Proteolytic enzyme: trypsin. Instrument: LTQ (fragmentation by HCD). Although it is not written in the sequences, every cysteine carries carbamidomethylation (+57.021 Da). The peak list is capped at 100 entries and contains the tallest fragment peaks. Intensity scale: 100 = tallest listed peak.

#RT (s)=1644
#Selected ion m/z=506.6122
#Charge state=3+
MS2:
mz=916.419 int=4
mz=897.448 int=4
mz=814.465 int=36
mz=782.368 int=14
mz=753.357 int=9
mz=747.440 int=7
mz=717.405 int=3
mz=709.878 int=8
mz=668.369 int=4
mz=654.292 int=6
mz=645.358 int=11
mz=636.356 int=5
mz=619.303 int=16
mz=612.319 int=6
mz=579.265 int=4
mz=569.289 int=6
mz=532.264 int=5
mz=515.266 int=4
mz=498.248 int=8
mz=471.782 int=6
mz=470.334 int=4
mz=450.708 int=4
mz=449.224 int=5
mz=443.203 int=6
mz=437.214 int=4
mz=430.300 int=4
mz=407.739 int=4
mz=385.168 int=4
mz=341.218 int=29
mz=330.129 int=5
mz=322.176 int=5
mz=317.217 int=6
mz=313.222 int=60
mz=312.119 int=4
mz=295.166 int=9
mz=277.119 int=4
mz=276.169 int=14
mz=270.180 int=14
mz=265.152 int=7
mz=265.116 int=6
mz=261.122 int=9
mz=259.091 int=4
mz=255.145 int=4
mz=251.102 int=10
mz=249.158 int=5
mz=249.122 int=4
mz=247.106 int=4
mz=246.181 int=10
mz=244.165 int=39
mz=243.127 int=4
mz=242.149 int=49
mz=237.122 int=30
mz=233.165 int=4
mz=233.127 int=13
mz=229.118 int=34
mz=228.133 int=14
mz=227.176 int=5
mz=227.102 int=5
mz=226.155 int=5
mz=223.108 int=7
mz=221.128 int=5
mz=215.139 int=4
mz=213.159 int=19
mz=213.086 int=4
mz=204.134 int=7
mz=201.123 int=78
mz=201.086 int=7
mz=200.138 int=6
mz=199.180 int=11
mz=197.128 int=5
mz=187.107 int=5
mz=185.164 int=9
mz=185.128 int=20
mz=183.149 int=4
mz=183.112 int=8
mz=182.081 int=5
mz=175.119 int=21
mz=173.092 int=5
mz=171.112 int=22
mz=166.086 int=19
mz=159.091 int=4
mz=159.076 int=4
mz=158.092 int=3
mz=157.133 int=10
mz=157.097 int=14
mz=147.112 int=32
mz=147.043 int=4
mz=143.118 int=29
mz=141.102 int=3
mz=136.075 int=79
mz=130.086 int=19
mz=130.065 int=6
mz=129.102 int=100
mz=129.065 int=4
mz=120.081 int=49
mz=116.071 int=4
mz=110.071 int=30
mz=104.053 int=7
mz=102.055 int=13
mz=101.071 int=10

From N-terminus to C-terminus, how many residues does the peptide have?
14 residues.

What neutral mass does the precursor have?
1516.815 Da [(m/z − 1.00728) × 3].

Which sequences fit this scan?
1. VEEAFKPSAELAVK - very high

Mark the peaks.
| m/z | ion |
|---|---|
| 147.112 | y1 |
| 246.181 | y2 |
| 317.217 | y3 |
| 430.300 | y4 |
| 717.405 | y7 |
| 814.465 | y8 |
| 407.739 | y8²⁺ |
| 471.782 | y9²⁺ |
| 645.358 | y12²⁺ |
| 709.878 | y13²⁺ |
| 229.118 | b2 |
| 129.102 | y1-H2O |
| 130.086 | y1-NH3 |
| 636.356 | y12-H2O²⁺ |
| 201.123 | a2 |
| 312.119 | int EEA-H2O |
| 330.129 | int EEA |
| 385.168 | int PSAE |
| 569.289 | int PSAELA |
| 102.055 | E immonium |
| 120.081 | F immonium |

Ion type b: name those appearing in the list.
b2.

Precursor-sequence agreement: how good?
A theoretical m/z of 506.6118 puts the error at +0.7 ppm.

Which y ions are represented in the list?
y1, y2, y3, y4, y7, y8, y9, y12 and y13.